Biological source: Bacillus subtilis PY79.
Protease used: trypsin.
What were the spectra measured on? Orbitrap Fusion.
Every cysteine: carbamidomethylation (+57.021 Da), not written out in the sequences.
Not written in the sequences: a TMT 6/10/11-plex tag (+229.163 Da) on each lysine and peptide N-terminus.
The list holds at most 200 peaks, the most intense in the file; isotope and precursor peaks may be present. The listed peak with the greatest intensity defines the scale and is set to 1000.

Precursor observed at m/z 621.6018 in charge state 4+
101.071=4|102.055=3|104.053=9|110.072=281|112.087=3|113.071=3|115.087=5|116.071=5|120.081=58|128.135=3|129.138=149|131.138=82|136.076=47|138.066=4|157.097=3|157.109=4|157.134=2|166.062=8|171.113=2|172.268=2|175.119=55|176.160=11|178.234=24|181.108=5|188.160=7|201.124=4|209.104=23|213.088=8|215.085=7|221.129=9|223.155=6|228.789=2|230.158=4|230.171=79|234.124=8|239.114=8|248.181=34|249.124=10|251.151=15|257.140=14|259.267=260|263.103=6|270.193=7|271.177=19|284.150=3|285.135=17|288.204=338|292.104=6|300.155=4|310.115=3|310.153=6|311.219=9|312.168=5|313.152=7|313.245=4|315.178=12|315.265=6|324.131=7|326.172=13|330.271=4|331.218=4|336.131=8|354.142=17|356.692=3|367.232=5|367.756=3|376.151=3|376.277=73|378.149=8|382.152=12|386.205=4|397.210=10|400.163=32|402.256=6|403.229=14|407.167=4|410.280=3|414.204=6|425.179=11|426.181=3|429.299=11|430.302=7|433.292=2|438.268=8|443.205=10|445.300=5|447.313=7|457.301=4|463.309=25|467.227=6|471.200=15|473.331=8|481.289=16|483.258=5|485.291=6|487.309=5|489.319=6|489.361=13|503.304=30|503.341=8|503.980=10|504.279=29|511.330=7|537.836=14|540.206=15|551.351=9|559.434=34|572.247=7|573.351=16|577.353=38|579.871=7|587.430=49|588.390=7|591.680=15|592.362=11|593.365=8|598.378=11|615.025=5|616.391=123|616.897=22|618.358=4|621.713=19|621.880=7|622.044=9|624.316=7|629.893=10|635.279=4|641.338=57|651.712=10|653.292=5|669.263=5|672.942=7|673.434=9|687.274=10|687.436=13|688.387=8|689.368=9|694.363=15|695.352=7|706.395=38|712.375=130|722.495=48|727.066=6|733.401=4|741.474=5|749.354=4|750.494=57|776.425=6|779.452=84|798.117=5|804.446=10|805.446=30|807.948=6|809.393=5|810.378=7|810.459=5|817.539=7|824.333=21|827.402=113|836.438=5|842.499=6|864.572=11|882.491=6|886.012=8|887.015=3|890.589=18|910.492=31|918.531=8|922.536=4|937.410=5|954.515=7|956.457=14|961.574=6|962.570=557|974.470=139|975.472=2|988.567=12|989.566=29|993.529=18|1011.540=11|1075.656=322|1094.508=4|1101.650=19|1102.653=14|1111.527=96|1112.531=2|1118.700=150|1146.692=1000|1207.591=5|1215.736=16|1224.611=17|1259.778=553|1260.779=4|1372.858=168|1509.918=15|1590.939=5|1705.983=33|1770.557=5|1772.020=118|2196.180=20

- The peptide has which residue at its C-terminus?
  R = arginine.

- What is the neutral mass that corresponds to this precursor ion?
  Subtract 1.00728 from the m/z and multiply the result by 4: 2482.378 Da.

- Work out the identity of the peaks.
  175.12  y1+ +R
288.20  y2+ +L
403.23  y3+ +D
504.28  y4+ +T
641.34  y5+ +H
712.38  y6+ +A
356.69  y6++
827.40  y7+ +D
414.20  y7++
974.47  y8+ +F
1111.53  y9+ +H
1224.61  y10+ +I
587.43  b1+ +K
750.49  b2+ +Y
962.57  b4+ +PD
1075.66  b5+ +L
1146.69  b6+ +A
1259.78  b7+ +I
1372.86  b8+ +I
1509.92  b9+ +H
503.98  b9+++
1772.02  b11+ +FD
615.03  b12+++ +A
2196.18  b15+ +HTD
157.11  y1-H2O+
270.19  y2-H2O+
271.18  y2-NH3+
386.21  y3-NH3+
624.32  y5-NH3+
312.17  y5-H2O++
694.36  y6-H2O+
695.35  y6-NH3+
809.39  y7-H2O+
810.38  y7-NH3+
956.46  y8-H2O+
1094.51  y9-NH3+
1207.59  y10-NH3+
367.23  b2-NH3++
559.43  a1+
722.50  a2+
1118.70  a6+
181.11  internal AH-CO
209.10  internal AH
213.09  internal PD
223.16  internal IH-CO
239.11  internal HT
251.15  internal IH
257.14  internal HF-CO
263.10  internal FD
285.14  internal HF
300.16  internal DLA
310.15  internal AHT
324.13  internal DAH
326.17  internal PDL
336.13  internal HTD-H2O
354.14  internal HTD
376.15  internal YPD
397.21  internal PDLA
400.16  internal HFD
425.18  internal DAHT
467.23  internal HTDL
471.20  internal HFDA
110.07  Imm-H
112.09  Imm-R-NH3
120.08  Imm-F
136.08  Imm-Y
230.17  cleaved tag
128.14  tag reporter
129.14  tag reporter
131.14  tag reporter
426.18  internal DAHT 13C
975.47  y8+ 13C
1112.53  y9+ 13C
1260.78  b7+ 13C

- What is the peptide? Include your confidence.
  KYPDLAIIHFDAHTDLR
Posterior probability: 99%
Probably mixed in: TATIYMTFENSK/3 at m/z 622.00, with y1+ 376.28, b2+ 402.26, y2+ 463.31, b3+ 503.30, y3+ 577.35, b4+ 616.39, y4+ 706.40, b5+ 779.45, b6+ 910.49, y6+ 954.52, b7+ 1011.54